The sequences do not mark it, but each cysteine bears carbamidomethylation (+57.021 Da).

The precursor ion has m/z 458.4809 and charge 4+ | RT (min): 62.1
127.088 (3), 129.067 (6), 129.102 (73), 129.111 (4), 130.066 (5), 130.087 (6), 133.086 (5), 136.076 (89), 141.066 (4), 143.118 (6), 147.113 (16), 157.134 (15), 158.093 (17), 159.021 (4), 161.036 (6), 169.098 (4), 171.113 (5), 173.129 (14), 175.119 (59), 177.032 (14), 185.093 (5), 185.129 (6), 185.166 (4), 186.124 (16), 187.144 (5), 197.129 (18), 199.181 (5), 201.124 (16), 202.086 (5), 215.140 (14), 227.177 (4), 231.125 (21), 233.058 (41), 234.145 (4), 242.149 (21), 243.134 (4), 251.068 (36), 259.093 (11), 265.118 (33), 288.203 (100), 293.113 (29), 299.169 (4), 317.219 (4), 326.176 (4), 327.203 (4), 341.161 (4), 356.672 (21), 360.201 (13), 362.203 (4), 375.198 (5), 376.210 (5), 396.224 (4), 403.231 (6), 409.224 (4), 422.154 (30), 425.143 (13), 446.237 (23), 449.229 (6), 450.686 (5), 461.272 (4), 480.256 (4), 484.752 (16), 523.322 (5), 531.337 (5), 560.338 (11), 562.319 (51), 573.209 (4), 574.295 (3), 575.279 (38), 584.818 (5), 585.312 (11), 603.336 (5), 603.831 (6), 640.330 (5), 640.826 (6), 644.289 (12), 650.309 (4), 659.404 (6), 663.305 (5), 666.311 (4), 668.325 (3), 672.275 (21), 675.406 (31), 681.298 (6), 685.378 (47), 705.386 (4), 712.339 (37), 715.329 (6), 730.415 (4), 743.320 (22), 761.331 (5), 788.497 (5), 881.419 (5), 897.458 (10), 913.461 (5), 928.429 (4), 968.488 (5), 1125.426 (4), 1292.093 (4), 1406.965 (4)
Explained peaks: 175.119 -> y1, 288.203 -> y2, 403.231 -> y3, 575.279 -> y5, 712.339 -> y6, 356.672 -> y6++, 897.458 -> y8, 449.229 -> y8++, 968.488 -> y9, 484.752 -> y9++, 584.818 -> y11++, 705.386 -> y13++, 293.113 -> b2, 422.154 -> b3, 663.305 -> b5, 158.093 -> y1-NH3, 640.330 -> y12-NH3++, 265.118 -> a2, 242.149 -> LAG internal, 425.143 -> HGDD internal, 136.076 -> imm Y, 640.826 -> y12-NH3++ M+1
Candidate: YEELQSLAGKHGDDLR
Confidence: 70%
Other possibilities: YEELQVTAGKHGDN[Deamidated]LR (20%)
Observed mass: 1829.894 Da

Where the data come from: Taxon: Homo sapiens. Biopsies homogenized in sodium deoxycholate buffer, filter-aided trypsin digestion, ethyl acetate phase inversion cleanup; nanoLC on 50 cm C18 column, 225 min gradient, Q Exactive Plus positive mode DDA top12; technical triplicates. Proteolysis was carried out with trypsin. Fragment ions were generated by HCD.